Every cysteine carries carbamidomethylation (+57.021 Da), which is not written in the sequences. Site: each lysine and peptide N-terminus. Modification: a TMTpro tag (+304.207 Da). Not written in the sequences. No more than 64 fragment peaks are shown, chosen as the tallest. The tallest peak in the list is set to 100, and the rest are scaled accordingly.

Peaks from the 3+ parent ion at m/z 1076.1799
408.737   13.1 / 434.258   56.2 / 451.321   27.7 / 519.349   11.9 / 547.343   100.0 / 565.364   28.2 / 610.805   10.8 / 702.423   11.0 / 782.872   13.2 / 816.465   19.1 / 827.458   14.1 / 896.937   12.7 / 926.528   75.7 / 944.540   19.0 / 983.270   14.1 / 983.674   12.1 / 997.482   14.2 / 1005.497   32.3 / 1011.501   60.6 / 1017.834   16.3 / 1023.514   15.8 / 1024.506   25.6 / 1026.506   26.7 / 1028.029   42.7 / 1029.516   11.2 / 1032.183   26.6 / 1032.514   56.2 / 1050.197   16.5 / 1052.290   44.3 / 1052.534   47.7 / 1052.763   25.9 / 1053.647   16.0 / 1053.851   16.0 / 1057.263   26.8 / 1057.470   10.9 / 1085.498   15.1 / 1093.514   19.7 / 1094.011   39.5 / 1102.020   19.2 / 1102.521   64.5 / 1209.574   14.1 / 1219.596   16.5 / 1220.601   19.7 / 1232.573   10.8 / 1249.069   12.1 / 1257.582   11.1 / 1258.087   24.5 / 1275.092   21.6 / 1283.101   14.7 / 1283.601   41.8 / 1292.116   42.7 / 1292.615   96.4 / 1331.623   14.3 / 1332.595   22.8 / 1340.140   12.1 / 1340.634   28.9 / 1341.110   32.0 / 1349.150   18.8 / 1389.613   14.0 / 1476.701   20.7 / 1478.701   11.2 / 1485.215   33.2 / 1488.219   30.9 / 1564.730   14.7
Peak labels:
- y4^2, 408.74
- b1, 434.26
- y1, 451.32
- a2, 519.35
- b2, 547.34
- y2, 565.36
- y3, 702.42
- y4, 816.47
- b5-H3PO4, 827.46
- b6-H3PO4, 926.53
- b6, 1024.51
- y17-NH3^2, 1093.51
- y17-NH3^2+i, 1094.01
- y17^2, 1102.02
- y8, 1219.60
- y8+i, 1220.60
- y9-NH3, 1331.62
Ranking:
* EIPS(ph)NVPNSNNLTNESSNDNHNK: good
Modified residues: phosphorylation on S4 | Elemental formula: C117[13C]14H211N36[15N]4O52P | Monoisotopic mass: 3225.5185 Da | Precursor mass error: -0.2 ppm | Bond coverage: 8 of 22 | Protein: Uncharacterized protein (PF3D7_1021700, Q8IJI6) | Protein's organism: Plasmodium falciparum | Precursor neutral mass: 3225.518 Da | Order not shown by the fragments: P3-V6, P7-E15, S16-D19

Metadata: Derived from Plasmodium falciparum 3D7. Enzyme used for proteolysis: trypsin. Measured on Orbitrap Eclipse (CID).